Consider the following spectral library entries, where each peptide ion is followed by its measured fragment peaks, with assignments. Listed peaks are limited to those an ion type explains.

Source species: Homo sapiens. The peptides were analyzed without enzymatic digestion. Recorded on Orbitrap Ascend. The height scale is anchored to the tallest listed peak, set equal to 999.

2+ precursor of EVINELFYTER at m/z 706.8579
  (120.081 32) = imm F
  (136.076 34) = imm Y
  (175.119 50) = y1
  (201.124 419) = a2
  (211.108 81) = b2-18
  (226.082 39) = int. NE-18
  (228.134 70) = int. IN
  (229.118 162) = b2
  (244.093 59) = int. NE
  (304.161 27) = y2
  (342.202 32) = b3
  (357.177 99) = int. INE
  (405.210 120) = y3
  (438.236 14) = b4-18
  (470.262 22) = int. INEL
  (567.279 112) = b5-18
  (568.272 310) = y4
  (585.288 57) = b5
  (715.341 648) = y5
  (828.426 551) = y6
  (957.468 389) = y7
  (1053.508 26) = y8-18
  (1054.489 42) = y8-17
  (1071.512 999) = y8
  (1167.571 51) = y9-17
  (1184.597 633) = y9
Probability: 0.99

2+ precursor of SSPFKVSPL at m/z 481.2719
  (120.081 10) = imm F
  (147.077 55) = a2
  (175.072 34) = b2
  (217.134 26) = int. PF-28
  (229.155 100) = y2
  (245.129 12) = int. PF
  (316.187 22) = y3
  (373.223 29) = int. PFK
  (462.271 11) = int. FKVS
  (543.350 43) = y5
  (559.325 95) = int. PFKVS
  (628.347 10) = b6-18
  (656.377 43) = int. PFKVSP
  (690.419 102) = y6
  (715.376 12) = b7-18
  (733.389 22) = b7
  (769.462 34) = y7-18
  (787.472 999) = y7
Probability: 0.99

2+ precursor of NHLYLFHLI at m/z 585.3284
  (110.071 368) = imm H
  (120.081 999) = imm F
  (136.076 249) = imm Y
  (235.083 193) = b2-17
  (245.187 106) = y2
  (251.150 73) = int. HL
  (252.110 359) = b2
  (347.185 57) = b3-18
  (348.167 67) = b3-17
  (365.194 116) = b3
  (382.246 93) = y3
  (454.728 58) = b7-17^2
  (528.306 88) = y8^2
  (641.347 76) = b5
  (788.403 395) = b6
  (805.463 107) = y6
  (918.545 177) = y7
  (1038.550 273) = b8
Probability: 0.99